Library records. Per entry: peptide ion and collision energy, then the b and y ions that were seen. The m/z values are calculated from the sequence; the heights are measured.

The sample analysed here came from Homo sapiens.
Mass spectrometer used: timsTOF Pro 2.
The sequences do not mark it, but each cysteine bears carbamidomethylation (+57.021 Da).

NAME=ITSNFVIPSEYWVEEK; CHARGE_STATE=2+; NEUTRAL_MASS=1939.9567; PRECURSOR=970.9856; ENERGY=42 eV
No.;Peak m/z;INTENSITY;ion
1;405.198;0.717;y3
2;416.214;0.717;b4
3;504.266;0.698;y4
4;563.282;0.868;b5
5;662.351;0.830;b6
6;775.435;1.000;b7
7;853.409;0.226;y6
8;872.488;0.226;b8
9;1069.484;0.528;y8
10;1166.536;0.415;y9

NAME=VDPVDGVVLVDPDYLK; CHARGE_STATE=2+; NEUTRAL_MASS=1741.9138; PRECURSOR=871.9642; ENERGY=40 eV
No.;Peak m/z;INTENSITY;ion
1;215.103;0.076;b2
2;260.197;0.251;y2
3;312.155;0.679;b3
4;411.224;0.384;b4
5;423.260;0.447;y3
6;526.251;0.289;b5
7;538.287;0.396;y4
8;583.272;0.635;b6
9;635.340;1.000;y5
10;682.341;0.629;b7
11;750.367;0.566;y6
12;781.409;0.553;b8
13;849.435;0.245;y7
14;894.493;0.591;b9
15;962.519;0.396;y8
16;993.562;0.220;b10
17;1061.588;0.314;y9
18;1108.589;0.164;b11
19;1217.678;0.271;y11
20;1332.705;0.082;y12

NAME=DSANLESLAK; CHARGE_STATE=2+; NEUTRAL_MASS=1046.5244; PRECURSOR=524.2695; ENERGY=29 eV
No.;Peak m/z;INTENSITY;ion
1;218.150;0.164;y2
2;274.103;0.290;b3
3;331.234;0.276;y3
4;388.146;0.546;b4
5;418.266;0.803;y4
6;501.230;0.263;b5
7;547.309;0.697;y5
8;660.393;0.697;y6
9;774.436;1.000;y7
10;845.473;0.184;y8

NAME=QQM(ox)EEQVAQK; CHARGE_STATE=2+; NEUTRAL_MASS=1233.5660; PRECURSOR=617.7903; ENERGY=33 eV
No.;Peak m/z;INTENSITY;ion
1;275.171;0.476;y2
2;346.208;0.976;y3
3;445.277;0.281;y4
4;533.202;0.524;b4
5;573.336;0.122;y5
6;662.245;0.366;b5
7;702.378;1.000;y6
8;790.304;0.305;b6
9;831.421;0.488;y7
10;889.372;0.281;b7
11;978.456;0.281;y8
12;1088.468;0.256;b9
13;1106.515;0.122;y9